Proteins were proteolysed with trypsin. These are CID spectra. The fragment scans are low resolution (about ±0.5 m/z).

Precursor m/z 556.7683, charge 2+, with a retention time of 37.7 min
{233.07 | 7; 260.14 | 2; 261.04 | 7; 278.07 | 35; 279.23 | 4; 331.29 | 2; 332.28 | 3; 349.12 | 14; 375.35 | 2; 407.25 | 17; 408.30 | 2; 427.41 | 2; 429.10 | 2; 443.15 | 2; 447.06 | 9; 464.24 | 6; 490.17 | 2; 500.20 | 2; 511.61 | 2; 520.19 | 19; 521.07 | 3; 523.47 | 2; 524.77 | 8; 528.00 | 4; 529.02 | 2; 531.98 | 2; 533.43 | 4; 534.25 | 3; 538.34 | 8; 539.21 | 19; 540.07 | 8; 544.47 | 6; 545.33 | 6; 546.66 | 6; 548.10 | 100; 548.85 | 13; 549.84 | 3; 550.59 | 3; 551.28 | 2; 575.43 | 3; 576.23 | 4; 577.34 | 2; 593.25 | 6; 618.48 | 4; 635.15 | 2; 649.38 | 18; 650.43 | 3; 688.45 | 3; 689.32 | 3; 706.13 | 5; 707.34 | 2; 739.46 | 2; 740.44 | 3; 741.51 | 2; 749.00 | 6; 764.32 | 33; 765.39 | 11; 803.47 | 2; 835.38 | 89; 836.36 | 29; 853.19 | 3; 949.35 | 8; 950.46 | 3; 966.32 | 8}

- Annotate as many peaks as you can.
  261.04: b2-NH3
278.07: b2
349.12: b3
407.25: y3
408.30: y3 13C
447.06: b4-NH3
464.24: b4
520.19: y4
521.07: y4 13C
548.10: precursor-H2O^2
576.23: b5-NH3
577.34: b5-NH3 13C
593.25: b5
649.38: y5
650.43: y5 13C
689.32: b6-NH3
706.13: b6
764.32: y6
765.39: y6 13C
835.38: y7
853.19: b7
949.35: y8 or b8-NH3
966.32: b8

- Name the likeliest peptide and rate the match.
  YNADEIM(+15.99)IK
ID confidence: firm, 99%
Could also be: nothing close

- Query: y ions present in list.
  y3, y4, y5, y6 and y7.